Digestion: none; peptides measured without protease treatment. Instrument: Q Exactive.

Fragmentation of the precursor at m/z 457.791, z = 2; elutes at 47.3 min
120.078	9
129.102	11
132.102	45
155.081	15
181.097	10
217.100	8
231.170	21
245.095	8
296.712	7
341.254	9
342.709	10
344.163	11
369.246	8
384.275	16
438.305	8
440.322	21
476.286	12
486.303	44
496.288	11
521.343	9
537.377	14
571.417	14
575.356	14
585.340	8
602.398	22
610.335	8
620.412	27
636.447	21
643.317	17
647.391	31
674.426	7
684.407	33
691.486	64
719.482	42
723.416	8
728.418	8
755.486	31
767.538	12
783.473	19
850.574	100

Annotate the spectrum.
y1 (132.10), y2 (231.17), y5 (571.42), y7 (767.54), y7 2+ (384.28), b2 (245.10), b3 (344.16), b5 (585.34), b6 (684.41), b6 2+ (342.71), b7 (783.47), y4-H2O (440.32), b2-CH4SO (181.10), b5-CH4SO (521.34), b6-CH4SO (620.41), b7-CH4SO (719.48), a2 (217.10), a7 (755.49), internal-VLK (341.25), internal-PVLK (438.31), internal-PVLKV (537.38), internal-PVLKVV (636.45)

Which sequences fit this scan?
M[Oxidation]PVLKVVL [almost certain]

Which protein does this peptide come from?
Protein transport protein Sec31A (SEC31A, O94979), residues 1205 to 1212.

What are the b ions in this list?
b2, b3, b5, b6 and b7.